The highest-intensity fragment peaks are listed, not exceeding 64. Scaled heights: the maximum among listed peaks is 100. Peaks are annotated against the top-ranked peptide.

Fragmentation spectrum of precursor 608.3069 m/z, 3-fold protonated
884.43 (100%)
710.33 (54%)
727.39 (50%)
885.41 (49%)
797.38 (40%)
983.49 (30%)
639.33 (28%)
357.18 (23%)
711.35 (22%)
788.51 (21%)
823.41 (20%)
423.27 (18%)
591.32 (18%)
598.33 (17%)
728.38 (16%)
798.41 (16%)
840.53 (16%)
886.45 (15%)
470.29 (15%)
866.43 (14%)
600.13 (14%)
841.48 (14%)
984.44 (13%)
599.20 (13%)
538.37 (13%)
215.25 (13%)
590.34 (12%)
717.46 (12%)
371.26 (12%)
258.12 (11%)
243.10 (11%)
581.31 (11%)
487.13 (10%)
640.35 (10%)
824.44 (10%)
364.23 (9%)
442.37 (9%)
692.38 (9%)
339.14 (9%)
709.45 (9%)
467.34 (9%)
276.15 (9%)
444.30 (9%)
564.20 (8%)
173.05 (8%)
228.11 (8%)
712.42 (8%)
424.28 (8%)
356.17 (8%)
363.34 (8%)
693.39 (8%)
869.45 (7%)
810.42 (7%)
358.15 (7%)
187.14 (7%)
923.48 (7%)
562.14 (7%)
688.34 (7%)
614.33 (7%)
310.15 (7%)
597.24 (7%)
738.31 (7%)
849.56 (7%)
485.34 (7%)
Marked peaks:
276.15: y2
423.27: y3
538.37: y4
639.33: y5
710.33: y6
797.38: y7
884.43: y8
983.49: y9
243.10: b2
357.18: b3
470.29: b4
598.33: b5
727.39: b6
840.53: b7
866.43: y8-H2O
339.14: b3-H2O
581.31: b5-NH3
709.45: b6-H2O
823.41: b7-NH3
215.25: a2
358.15: b3 iso1
640.35: y5 iso1
711.35: y6 iso1
728.38: b6 iso1
798.41: y7 iso1
824.44: b7-NH3 iso1
885.41: y8 iso1
984.44: y9 iso1
Peptide matches: {"LENLQELVSSATDFEK": 0.99}
Modifications: none
Formula: C79H127N19O30
Monoisotopic mass: 1821.8996 Da
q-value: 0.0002
Neutral mass: 1821.899 Da
Residues whose order the peaks leave open: L1-E2, E15-K16

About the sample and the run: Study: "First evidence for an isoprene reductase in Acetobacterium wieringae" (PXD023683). Sample details: organism: enrichment culture (Acetobacterium wieringae and Comamonas sp.); material: cells; medium: H2/bicarbonate minimal medium; treatment: no isoprene; time: 10 days. Protein cleavage by trypsin. Instrument and fragmentation method: Orbitrap Fusion Lumos, HCD. Fragment tolerance: 0.5 m/z.